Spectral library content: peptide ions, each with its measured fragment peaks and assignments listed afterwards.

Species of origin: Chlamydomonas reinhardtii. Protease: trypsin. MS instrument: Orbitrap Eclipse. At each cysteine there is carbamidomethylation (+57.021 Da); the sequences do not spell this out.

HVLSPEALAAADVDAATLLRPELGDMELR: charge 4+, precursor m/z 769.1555
181.517; 9
185.128; 8 "AL internal"
258.108; 8 "AAD internal"
288.203; 12 "y2"
329.146; 10 "AAAD internal"
332.197; 11
367.695; 36 "b7^2+"
424.237; 71 "b8^2+"
437.250; 9 "b4"
459.756; 90 "b9^2+"
495.274; 51 "b10^2+"
530.793; 19 "b11^2+"
548.286; 14 "y4"
608.311; 14 "y10^2+"
637.841; 7 "b13^2+"
663.346; 22 "b6"
664.853; 15 "y11^2+"
721.396; 8 "y12^2+"
734.383; 92 "b7"
771.919; 24 "y13^2+"
807.437; 26 "y14^2+"
842.956; 32 "y15^2+"
843.457; 38 "y15^2+ M+1"
847.467; 34 "b8"
885.865; 12
900.470; 79 "y16^2+"
918.504; 21 "b9"
950.004; 33 "y17^2+"
950.505; 44 "y17^2+ M+1"
989.541; 10 "b10"
1007.517; 75 "y18^2+"
1043.036; 67 "y19^2+"
1043.537; 100 "y19^2+ M+1"
1059.514; 19 "y9"
1078.554; 64 "y20^2+"
1079.056; 92 "y20^2+ M+1"
1114.073; 29 "y21^2+"
1114.574; 43 "y21^2+ M+1"
1175.606; 16 "b12"
1223.728; 13
Reliability: 99%

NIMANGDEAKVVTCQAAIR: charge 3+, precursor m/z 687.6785
155.118; 5
175.119; 4 "y1"
181.514; 13
181.519; 13
183.113; 6
200.139; 59 "a2"
228.134; 30 "b2"
272.172; 13
359.174; 10 "b3"
430.212; 3 "b4"
432.019; 2
489.176; 3
558.335; 4 "y5"
608.845; 2 "y11^2+"
664.360; 3 "y12-H2O^2+"
673.328; 4
673.368; 5 "y12^2+"
681.676; 2 "precursor-H2O^3+"
682.004; 4 "precursor-NH3^3+"
682.340; 5 "precursor-NH3^3+ M+1"
718.366; 9 "y6"
759.390; 10 "y14^2+"
816.412; 15 "y15^2+"
819.414; 13 "y7"
825.730; 9
843.416; 4 "y16-NH3^2+"
845.408; 3
851.930; 44 "y16^2+"
851.974; 4
908.446; 3 "y17-H2O^2+"
908.938; 10 "y17-NH3^2+"
917.450; 100 "y17^2+"
918.482; 15 "y8"
959.001; 3
978.986; 10
1017.551; 14 "y9"
1145.645; 7 "y10"
1461.401; 2
1487.194; 3
1534.655; 3
Reliability: 99%

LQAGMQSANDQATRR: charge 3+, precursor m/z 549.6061
175.119; 1 "y1"
208.097; 2
225.124; 5 "b2-NH3"
242.150; 16 "b2"
295.140; 1
313.187; 3 "b3"
316.186; 2 "y5^2+"
505.908; 6
509.755; 4 "y9^2+"
511.911; 1 "y14^3+"
537.927; 3
543.931; 4 "precursor-NH3^3+"
565.272; 2 "y10-NH3^2+"
573.785; 6 "y10^2+"
631.364; 3 "y5"
639.305; 3 "y11^2+"
667.815; 24 "y12^2+"
694.823; 2 "y13-NH3^2+"
703.334; 100 "y13^2+"
758.850; 12 "y14-NH3^2+"
767.363; 8 "y14^2+"
1001.476; 1 "y9-NH3"
Reliability: 99%